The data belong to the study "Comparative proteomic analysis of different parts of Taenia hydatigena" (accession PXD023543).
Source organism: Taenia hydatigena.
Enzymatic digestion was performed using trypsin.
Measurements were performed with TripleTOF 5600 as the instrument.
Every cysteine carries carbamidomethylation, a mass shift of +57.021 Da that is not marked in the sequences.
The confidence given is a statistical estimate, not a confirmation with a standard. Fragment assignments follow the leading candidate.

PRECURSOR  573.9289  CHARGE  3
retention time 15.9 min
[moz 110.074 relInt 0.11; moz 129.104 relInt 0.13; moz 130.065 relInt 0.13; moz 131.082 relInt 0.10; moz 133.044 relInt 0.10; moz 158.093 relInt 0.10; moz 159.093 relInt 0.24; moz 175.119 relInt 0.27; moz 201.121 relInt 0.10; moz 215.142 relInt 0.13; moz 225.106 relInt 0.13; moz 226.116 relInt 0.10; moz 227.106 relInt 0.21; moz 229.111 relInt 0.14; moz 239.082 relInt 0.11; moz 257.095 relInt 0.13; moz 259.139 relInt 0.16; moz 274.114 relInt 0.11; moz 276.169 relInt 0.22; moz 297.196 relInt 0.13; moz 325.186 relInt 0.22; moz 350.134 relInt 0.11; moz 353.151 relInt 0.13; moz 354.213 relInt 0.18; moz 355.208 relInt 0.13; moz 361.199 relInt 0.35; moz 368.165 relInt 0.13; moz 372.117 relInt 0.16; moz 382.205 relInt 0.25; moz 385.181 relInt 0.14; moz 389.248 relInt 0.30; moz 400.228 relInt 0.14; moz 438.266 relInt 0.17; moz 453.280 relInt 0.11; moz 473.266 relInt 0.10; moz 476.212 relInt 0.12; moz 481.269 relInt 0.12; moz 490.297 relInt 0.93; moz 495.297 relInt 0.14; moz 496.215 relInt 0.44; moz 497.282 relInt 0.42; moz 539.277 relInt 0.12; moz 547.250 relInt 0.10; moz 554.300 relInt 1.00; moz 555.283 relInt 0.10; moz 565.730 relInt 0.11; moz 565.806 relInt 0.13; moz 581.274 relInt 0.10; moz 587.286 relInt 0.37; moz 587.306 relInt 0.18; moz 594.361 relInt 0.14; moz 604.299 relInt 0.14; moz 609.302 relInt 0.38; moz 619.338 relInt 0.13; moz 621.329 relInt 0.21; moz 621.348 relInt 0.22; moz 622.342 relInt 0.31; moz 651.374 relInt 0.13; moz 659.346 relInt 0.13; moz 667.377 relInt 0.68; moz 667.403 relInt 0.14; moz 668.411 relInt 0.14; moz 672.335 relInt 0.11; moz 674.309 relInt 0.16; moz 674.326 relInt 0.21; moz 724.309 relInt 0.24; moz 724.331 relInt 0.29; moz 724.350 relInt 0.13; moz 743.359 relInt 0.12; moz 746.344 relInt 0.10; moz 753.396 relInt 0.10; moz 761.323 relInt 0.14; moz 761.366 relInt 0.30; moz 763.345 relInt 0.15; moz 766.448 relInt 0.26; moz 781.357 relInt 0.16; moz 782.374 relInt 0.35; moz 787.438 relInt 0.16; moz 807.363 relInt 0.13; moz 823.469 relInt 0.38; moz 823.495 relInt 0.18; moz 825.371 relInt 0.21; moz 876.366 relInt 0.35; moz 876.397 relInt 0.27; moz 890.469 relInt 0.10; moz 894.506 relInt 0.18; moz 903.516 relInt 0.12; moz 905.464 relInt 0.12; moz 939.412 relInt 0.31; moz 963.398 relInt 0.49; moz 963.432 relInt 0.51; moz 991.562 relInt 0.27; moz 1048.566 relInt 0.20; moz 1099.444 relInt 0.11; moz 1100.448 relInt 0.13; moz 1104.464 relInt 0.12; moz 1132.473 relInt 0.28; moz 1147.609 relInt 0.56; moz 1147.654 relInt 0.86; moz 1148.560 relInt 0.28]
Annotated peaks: 175.119 is y1+ +R, 276.169 is y2+ +T, 389.248 is y3+ +L, 490.297 is y4+ +T, 621.348 is y5+ +M, 781.357 is y6+ +C, 496.215 is b4+, 609.302 is b5+ +I, 724.331 is b6+ +D, 825.371 is b7+ +T, 939.412 is b8+ +N, 1099.444 is b9+ +C, 158.093 is y1-NH3+, 259.139 is y2-NH3+, 473.266 is y4-NH3+, 763.345 is y6-H2O+, 547.250 is y9-H2O++, 807.363 is b7-H2O+, 110.074 is imm. H, 133.044 is imm. C(cam), 1100.448 is b9+ iso1
Potential peptides:
1) (+42.01)-TSHQIDTNCMTLTR	99%
Mods: acetylation on the N-terminus
Monoisotopic mass: 1718.7716 Da
Mass error: -3.9 ppm
Share of listed intensity explained: 23%
Bonds covered: 10 of 13
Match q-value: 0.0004
Source protein: fructose-bisphosphatase (TASK_LOCUS2114, A0A0R3VXG9)
Precursor neutral mass: 1718.765 Da